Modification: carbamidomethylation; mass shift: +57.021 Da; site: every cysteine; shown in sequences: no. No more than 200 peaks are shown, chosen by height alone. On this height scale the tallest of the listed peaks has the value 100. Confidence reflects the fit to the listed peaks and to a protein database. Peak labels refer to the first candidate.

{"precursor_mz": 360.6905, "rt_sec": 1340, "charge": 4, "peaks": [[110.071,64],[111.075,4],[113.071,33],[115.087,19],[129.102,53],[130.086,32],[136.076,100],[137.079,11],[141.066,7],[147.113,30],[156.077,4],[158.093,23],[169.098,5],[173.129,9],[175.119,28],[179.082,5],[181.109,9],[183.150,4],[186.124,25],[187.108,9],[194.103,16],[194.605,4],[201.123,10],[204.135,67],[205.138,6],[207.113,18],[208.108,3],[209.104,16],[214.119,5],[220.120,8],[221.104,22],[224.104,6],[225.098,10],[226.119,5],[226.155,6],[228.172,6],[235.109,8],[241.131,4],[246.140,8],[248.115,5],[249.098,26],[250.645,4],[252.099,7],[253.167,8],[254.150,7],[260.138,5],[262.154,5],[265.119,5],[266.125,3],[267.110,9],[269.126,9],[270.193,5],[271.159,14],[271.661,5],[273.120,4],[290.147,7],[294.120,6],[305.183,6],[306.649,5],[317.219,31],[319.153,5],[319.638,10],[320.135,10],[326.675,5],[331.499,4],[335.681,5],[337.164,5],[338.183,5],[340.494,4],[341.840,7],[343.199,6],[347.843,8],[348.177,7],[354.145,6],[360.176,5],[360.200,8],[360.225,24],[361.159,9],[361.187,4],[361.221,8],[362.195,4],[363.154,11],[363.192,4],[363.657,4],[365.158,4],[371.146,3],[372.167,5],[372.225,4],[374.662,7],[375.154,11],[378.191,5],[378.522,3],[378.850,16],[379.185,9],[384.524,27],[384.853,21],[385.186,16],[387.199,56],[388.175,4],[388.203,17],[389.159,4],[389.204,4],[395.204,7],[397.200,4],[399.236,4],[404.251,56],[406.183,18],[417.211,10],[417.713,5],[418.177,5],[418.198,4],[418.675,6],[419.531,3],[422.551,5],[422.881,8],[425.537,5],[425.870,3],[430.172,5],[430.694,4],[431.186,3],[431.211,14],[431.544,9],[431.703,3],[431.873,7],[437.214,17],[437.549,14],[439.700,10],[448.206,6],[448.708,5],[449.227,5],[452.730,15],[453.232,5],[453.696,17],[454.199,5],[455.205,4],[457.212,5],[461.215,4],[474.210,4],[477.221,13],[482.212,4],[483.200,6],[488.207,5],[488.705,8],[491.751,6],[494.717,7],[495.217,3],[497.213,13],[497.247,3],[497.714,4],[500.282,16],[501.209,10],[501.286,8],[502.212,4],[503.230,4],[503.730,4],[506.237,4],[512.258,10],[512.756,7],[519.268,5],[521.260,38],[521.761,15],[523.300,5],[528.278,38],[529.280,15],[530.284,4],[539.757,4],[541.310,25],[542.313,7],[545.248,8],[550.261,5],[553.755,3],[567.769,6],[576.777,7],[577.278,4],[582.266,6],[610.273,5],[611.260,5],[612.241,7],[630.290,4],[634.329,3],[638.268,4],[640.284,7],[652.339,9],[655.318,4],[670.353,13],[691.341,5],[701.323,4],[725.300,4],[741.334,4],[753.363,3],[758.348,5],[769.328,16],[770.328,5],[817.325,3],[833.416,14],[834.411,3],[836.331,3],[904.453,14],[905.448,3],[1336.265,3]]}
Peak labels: 147.113 (y1 +K), 204.135 (y2 +G), 317.219 (y3 +L), 404.251 (y4 +S), 541.310 (y5 +H), 271.159 (y5²⁺), 181.109 (y5³⁺), 670.353 (y6 +E), 335.681 (y6²⁺), 833.416 (y7 +Y), 417.211 (y7²⁺), 904.453 (y8 +A), 452.730 (y8²⁺), 521.260 (y9²⁺ +H), 347.843 (y9³⁺), 270.193 (b2 +LR), 399.236 (b3 +Q[Deamidated]), 129.102 (y1-H2O), 130.086 (y1-NH3), 186.124 (y2-H2O), 187.108 (y2-NH3), 523.300 (y5-H2O), 262.154 (y5-H2O²⁺), 652.339 (y6-H2O), 326.675 (y6-H2O²⁺), 512.258 (y9-H2O²⁺), 576.777 (y10-H2O²⁺), 655.318 (y11-NH3²⁺), 253.167 (b2-NH3), 519.268 (b4-NH3), 260.138 (b4-NH3²⁺), 753.363 (b6-NH3), 553.755 (b9-NH3²⁺), 338.183 (internal HSL), 372.167 (internal HAY), 395.204 (internal HSLG), 430.172 (internal YEH), 501.209 (internal Q[Deamidated]HAY), 110.071 (Imm-H), 136.076 (Imm-Y), 111.075 (Imm-H iso1), 137.079 (Imm-Y iso1), 205.138 (y2 iso1), 271.661 (y5²⁺ iso1), 348.177 (y9³⁺ iso1), 417.713 (y7²⁺ iso1), 453.232 (y8²⁺ iso1), 502.212 (internal Q[Deamidated]HAY iso1), 512.756 (y9-H2O²⁺ iso1), 521.761 (y9²⁺ iso1), 542.313 (y5 iso1), 577.278 (y10-H2O²⁺ iso1)
Best match: LRQ[Deamidated]HAYEHSLGK
Confidence in the match: 90%
Not ruled out: LR[Deamidated]QHAYEHSLGK (prob. 5%)
Modified residues: deamidation on Q3
Molecular formula: C63H98N20O19
Monoisotopic mass: 1438.7317 Da
Precursor error: +0.8 ppm
Backbone bonds with an ion: 10 of 11
Species: Homo sapiens
Measured neutral mass: 1438.733 Da
Order not fixed by the main ion series: L1-R2

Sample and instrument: Sample organism: Homo sapiens. Conditions of this sample: clinical group: histologically normal; time: adult; material: spinal cord; extract: basic reversed-phase peptide fractionation; method: basic reversed-phase fractionation, LTQ Orbitrap Elite; fraction: 02. The sample was digested using trypsin. Fragmentation: HCD.